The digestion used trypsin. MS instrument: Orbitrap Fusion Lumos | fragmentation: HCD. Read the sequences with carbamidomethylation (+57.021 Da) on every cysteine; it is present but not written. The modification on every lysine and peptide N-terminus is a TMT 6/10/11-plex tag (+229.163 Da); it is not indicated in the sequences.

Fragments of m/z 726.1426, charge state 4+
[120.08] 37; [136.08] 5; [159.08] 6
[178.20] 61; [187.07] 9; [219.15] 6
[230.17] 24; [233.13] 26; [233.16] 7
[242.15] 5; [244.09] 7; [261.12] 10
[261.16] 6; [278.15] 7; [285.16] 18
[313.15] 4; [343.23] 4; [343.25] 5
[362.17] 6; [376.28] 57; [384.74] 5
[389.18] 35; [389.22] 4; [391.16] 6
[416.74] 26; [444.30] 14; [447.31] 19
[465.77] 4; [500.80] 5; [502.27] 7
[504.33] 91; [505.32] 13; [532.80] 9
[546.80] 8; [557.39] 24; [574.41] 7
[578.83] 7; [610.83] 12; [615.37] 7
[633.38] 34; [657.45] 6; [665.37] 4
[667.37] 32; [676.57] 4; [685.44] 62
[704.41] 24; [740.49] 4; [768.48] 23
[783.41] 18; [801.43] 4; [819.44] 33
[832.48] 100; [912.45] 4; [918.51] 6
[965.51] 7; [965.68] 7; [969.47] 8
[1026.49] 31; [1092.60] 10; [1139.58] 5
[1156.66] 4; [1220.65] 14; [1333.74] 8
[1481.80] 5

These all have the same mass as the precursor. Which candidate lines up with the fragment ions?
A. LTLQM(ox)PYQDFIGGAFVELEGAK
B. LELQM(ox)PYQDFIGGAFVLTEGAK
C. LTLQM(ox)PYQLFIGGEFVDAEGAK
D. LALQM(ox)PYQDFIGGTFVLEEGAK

C, LTLQM(ox)PYQLFIGGEFVDAEGAK. Tally of matched b and y ions: 11 for A, 5 for B, 15 for C and 5 for D.

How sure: confident
Identified fragments: 376.28 is y1+, 447.31 is y2+, 504.33 is y3+, 633.38 is y4+, 704.41 is y5+, 819.44 is y6+, 918.51 is y7+, 343.25 is b1+, 444.30 is b2+, 557.39 is b3+, 685.44 is b4+, 832.48 is b5+, 1092.60 is b7+, 1220.65 is b8+, 1333.74 is b9+, 615.37 is y4-H2O+, 801.43 is y6-H2O+, 768.48 is b5-CH4SO+, 1156.66 is b8-CH4SO+, 657.45 is a4+, 159.08 is internal-GE-CO, 187.07 is internal-GE, 233.13 is internal-PY-CO, 233.16 is internal-LF-CO, 242.15 is internal-LQ, 244.09 is internal-GGE, 261.12 is internal-PY, 261.16 is internal-LF, 362.17 is internal-FVD, 389.18 is internal-PYQ, 389.22 is internal-QLF, 391.16 is internal-GGEF, 502.27 is internal-PYQL, 120.08 is imm F, 136.08 is imm Y, 230.17 is intact tag